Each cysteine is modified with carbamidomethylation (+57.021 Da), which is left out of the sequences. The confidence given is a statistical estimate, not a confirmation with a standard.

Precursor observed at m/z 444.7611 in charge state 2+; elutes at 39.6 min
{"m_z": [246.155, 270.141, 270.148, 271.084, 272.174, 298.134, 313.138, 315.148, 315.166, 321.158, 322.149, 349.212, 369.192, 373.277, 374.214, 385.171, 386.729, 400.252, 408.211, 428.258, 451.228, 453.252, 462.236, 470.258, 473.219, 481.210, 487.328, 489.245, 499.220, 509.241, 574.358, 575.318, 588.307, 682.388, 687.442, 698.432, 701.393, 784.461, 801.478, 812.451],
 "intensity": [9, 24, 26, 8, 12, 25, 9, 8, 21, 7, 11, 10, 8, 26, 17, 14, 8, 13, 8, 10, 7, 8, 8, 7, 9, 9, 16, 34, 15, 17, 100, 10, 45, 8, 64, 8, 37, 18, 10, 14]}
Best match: SNISNLIK (confidence 99%)
Matched intensity: 43% | Backbone bonds with an ion: 5 of 7 | Protein: Ribonuclease Y (rny, A5FNQ7) | Location: 26-33 | Protein's organism: Flavobacterium johnsoniae | Observed mass: 887.508 Da
Identified fragments:
b3-17: 298.134
b3: 315.166
y3: 373.277
b4-17: 385.171
y4: 487.328
b5-17: 499.220
y5: 574.358
y6: 687.442
y7-17: 784.461
y7: 801.478

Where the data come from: The sample material stems from Flavobacterium johnsoniae. Experimental condition: medium: CYE medium. enzyme=trypsin. Spectra from timsTOF Pro.